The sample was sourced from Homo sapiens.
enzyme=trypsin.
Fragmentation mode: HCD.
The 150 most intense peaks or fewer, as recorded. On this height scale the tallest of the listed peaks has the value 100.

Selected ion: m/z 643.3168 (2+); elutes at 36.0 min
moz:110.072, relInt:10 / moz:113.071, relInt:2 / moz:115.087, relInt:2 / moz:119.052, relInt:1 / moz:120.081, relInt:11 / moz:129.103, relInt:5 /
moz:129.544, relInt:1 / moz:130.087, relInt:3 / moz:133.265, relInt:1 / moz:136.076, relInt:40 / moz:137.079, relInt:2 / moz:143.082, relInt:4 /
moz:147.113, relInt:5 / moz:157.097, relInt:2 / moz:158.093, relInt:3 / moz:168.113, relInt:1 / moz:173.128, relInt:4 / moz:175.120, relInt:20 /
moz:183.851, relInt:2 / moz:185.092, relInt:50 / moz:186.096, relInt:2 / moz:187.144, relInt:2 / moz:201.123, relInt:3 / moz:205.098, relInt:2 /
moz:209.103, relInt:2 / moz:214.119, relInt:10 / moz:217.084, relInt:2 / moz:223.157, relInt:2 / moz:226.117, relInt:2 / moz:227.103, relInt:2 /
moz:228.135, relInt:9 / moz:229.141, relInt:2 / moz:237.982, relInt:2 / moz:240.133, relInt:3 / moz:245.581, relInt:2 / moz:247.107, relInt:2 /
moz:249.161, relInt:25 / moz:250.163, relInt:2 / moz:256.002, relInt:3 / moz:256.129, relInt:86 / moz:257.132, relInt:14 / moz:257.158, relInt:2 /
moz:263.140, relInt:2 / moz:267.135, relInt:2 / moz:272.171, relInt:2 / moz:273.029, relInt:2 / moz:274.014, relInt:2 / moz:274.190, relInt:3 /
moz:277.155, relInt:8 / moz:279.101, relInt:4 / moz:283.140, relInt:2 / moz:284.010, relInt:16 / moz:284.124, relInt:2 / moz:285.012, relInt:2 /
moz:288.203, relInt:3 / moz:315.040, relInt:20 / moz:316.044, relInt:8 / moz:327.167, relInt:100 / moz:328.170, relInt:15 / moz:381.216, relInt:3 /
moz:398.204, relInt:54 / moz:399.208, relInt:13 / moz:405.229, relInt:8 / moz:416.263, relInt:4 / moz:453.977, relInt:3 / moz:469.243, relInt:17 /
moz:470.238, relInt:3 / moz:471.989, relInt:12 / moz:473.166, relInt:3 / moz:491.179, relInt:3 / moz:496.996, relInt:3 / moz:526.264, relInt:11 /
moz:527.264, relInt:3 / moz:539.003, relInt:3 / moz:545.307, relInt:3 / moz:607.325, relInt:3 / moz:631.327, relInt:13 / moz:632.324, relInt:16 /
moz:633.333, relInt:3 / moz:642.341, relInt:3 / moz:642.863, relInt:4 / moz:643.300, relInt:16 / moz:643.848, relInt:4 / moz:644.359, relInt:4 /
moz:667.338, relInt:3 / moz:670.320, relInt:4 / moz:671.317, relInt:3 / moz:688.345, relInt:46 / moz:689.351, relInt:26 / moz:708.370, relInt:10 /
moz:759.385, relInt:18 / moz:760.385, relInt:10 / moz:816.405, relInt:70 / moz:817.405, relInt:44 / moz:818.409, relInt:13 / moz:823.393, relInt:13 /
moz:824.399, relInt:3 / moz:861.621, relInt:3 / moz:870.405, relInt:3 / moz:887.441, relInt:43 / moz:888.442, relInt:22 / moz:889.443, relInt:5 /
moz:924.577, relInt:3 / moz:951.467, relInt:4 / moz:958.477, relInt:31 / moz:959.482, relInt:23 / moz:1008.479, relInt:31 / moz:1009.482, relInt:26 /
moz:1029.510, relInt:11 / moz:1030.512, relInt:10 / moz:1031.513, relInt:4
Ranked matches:
1. (+43.01)-AAAAAAGAGPEMVR (very likely)
Elemental formula: C52H88N18O18S | Theoretical neutral mass: 1284.6245 Da | Organism: Homo sapiens | Residues the ladder does not order: A1-A3, P10-E11
Labelled peaks: [(175.120, "y1"), (274.190, "y2"), (405.229, "y3"), (631.327, "y5"), (688.345, "y6"), (759.385, "y7"), (816.405, "y8"), (887.441, "y9"), (958.477, "y10"), (1029.510, "y11"), (470.238, "b6"), (257.158, "y2-NH3"), (870.405, "y9-NH3"), (158.093, "a2"), (214.119, "int AAA"), (226.117, "int AGP"), (283.140, "int GAGP"), (284.124, "int GPE"), (689.351, "y6 iso1"), (760.385, "y7 iso1"), (817.405, "y8 iso1"), (818.409, "y8 iso2"), (888.442, "y9 iso1"), (889.443, "y9 iso2"), (959.482, "y10 iso1"), (1030.512, "y11 iso1"), (1031.513, "y11 iso2")]